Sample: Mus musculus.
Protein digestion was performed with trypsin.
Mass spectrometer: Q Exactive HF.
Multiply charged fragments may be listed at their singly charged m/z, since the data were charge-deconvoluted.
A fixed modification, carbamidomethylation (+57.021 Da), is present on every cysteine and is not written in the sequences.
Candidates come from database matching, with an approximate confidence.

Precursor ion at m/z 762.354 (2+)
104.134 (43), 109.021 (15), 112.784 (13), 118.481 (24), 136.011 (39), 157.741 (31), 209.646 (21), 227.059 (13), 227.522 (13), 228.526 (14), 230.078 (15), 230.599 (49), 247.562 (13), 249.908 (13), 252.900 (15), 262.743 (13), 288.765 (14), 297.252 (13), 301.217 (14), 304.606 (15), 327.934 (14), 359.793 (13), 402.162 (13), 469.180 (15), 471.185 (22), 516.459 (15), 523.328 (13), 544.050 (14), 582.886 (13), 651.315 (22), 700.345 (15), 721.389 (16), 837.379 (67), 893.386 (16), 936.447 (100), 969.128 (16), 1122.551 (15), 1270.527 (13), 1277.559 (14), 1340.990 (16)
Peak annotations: 651.315 = y_5 | 837.379 = y_7 | 936.447 = y_8 | 1122.551 = y_10 | 402.162 = b_4 | 471.185 = b_5-H2O
Proposed sequence: ATNDSVVADKSCEK [0.90]
PTMs: only the fixed ones
Explained intensity: 28%
Bonds covered: 4 of 13
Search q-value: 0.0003
Taxon: Mus musculus
Residues whose order the peaks leave open: A1-D4, S5-V6, A8-D9, K10-K14